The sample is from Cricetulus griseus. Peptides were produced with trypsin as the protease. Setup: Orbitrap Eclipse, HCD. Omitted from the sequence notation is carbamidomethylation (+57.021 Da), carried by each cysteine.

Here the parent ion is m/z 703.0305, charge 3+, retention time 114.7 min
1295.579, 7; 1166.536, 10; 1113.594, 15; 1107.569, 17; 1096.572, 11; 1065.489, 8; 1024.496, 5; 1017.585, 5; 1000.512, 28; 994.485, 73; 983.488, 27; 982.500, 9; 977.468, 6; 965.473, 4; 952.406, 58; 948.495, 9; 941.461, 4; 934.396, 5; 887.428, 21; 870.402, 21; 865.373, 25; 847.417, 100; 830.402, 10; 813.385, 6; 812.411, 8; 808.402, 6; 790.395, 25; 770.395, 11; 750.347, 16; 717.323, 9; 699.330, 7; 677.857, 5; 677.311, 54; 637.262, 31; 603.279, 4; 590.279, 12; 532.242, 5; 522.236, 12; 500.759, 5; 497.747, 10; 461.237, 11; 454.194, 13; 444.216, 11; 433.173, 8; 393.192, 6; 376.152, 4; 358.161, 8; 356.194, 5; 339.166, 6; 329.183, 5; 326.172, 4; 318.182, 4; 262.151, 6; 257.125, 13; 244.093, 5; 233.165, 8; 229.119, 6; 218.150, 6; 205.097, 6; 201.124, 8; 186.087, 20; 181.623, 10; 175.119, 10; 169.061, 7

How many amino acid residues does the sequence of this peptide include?
Residue count: 20.

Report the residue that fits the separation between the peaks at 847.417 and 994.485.
Delta = 147.068; match: phenylalanine (F) (residue mass 147.068).

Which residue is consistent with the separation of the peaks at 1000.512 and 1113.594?
Observed 113.082, residue mass 113.084, matched to leucine or isoleucine (L/I).

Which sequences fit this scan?
GPYDVANLGLLFGLSENEAK
Match confidence: near certain
Alternative assignments: none in contention

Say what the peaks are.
{"y2-NH3": 201.124, "FG internal": 205.097, "y2": 218.150, "EN internal": 244.093, "LFG internal": 318.182, "y3-H2O": 329.183, "PYD internal": 376.152, "b4": 433.173, "y4": 461.237, "y9++": 497.747, "b5": 532.242, "y5": 590.279, "b6": 603.279, "y6": 677.311, "b7": 717.323, "y7": 790.395, "b8-NH3": 813.385, "b8": 830.402, "y8": 847.417, "b9-NH3": 870.402, "b9": 887.428, "y9-NH3": 977.468, "b10-H2O": 982.500, "b10-NH3": 983.488, "y9": 994.485, "b10": 1000.512, "b11-NH3": 1096.572, "y10": 1107.569, "b11": 1113.594}
Probably co-isolated: GQAVEDVLETLSDIDEMSR (3+, m/z 703.00): y1 175.119, b2 186.087, b3 257.125, y2 262.151, b4 356.194, y3 393.192, y4 522.236, y5 637.262, b7 699.330, y6 750.347, b8 812.411, y7 865.373, b9 941.461, y8 952.406, y9 1065.489, y10 1166.536, y11 1295.579